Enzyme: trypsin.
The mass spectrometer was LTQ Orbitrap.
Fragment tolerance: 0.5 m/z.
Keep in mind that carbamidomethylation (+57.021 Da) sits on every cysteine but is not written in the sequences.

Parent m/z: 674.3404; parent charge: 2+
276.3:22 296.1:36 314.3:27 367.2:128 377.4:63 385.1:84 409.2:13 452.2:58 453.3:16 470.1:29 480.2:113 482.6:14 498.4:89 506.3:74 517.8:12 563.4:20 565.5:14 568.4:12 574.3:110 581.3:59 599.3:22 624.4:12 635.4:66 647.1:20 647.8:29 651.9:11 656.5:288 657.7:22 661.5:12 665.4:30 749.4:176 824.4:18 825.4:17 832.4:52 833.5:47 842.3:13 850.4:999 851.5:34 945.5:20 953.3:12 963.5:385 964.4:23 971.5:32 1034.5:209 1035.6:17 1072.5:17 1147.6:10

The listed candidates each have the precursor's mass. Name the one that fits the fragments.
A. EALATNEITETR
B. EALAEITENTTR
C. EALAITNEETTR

Answer: C, EALAITNEETTR. Ion matches (b and y): 12 for A, 12 for B and 19 for C.

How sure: high, 99%
Interpreted peaks: 850.4 = y7 | 963.5 = y8 | 1034.5 = y9 | 749.4 = y6 | 367.2 = b4-H2O | 574.3 = y10(2+) | 498.4 = b5 | 385.1 = b4 | 506.3 = y4 | 635.4 = y5 | 377.4 = y3 | 581.3 = b6-H2O | 832.4 = y7-H2O | 296.1 = b3-H2O | 851.5 = y7 13C | 971.5 = b9 | 665.4 = p-H2O(2+) | 314.3 = b3 | 964.4 = y8 13C | 599.3 = b6 | 276.3 = y2 | 824.4 = b8-H2O | 1035.6 = y9 13C